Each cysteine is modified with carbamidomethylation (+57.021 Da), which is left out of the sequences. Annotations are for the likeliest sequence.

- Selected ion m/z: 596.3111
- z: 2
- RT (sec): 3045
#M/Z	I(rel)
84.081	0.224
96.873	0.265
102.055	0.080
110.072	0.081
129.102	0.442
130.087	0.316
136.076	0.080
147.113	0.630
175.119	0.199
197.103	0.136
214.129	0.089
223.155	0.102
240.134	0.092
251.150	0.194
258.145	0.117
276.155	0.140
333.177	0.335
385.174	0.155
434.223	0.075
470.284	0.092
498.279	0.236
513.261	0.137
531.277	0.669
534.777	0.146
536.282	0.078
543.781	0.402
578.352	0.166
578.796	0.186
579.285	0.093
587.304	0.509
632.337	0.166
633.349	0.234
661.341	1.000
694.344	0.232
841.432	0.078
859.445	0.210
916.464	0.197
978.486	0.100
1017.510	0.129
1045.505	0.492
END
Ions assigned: 147.113 (y1 +K), 276.155 (y2 +E), 333.177 (y3 +G), 434.223 (y4 +T), 531.277 (y5 +P), 694.344 (y6 +Y), 978.486 (y9 +GQV), 214.129 (b2 +GR), 498.279 (b5 +GQV), 661.341 (b6 +Y), 859.445 (b8 +PT), 916.464 (b9 +G), 1045.505 (b10 +E), 129.102 (y1-H2O), 130.087 (y1-NH3), 258.145 (y2-H2O), 513.261 (y5-H2O), 197.103 (b2-NH3), 841.432 (b8-H2O), 470.284 (a5), 633.349 (a6), 1017.510 (a10), 587.304 (precursor-H2O++), 385.174 (int(PTGE)), 84.081 (imm K-NH3), 102.055 (imm E), 136.076 (imm Y)
Peptide call: GRGQVYPTGEK, probability 99%
Elemental formula: C51H82N16O17; Monoisotopic mass: 1190.6044 Da; Precursor error: +2.7 ppm; Intensity explained: 77%; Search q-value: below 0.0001; Observed mass: 1190.608 Da

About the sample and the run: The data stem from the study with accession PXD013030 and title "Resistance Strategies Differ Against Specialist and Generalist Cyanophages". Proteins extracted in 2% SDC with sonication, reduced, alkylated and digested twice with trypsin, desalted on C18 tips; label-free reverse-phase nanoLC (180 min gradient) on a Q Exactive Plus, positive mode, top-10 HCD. Recorded for this sample: organism: Synechococcus; treatment: cyanophage infection. The peptides come from proteins digested with trypsin. How were the ions fragmented? By HCD.